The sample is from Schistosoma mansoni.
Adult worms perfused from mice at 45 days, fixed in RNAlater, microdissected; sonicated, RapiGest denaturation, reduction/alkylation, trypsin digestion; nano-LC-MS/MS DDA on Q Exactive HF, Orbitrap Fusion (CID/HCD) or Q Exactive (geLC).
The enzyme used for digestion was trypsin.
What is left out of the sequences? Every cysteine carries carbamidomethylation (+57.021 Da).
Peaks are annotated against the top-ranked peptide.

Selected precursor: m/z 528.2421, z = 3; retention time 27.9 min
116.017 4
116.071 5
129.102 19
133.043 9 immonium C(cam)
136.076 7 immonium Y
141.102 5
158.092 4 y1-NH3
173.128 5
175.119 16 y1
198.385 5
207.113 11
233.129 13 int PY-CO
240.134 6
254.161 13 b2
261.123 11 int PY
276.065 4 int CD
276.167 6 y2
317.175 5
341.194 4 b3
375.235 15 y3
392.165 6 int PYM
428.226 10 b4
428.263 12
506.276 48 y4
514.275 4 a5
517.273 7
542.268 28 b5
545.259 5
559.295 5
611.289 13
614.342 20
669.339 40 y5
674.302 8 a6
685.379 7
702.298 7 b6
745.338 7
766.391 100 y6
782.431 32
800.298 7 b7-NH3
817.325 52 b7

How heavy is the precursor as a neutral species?
The expression (m/z − 1.00728) × 3 evaluates to 1581.704 Da.

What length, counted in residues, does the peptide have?
It has 13 residues.

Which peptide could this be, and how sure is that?
RPSSNCDPYMVTR
Reliability: 99%
Other contenders: nothing close

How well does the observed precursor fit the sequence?
The m/z should be 528.2415 in theory, so the error is +1.1 ppm.

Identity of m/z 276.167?
It is y2 at m/z 276.167: the last 2 residues (TR), charge 1+.

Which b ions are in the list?
b2, b3, b4, b5, b6 and b7.

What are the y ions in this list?
y1, y2, y3, y4, y5 and y6.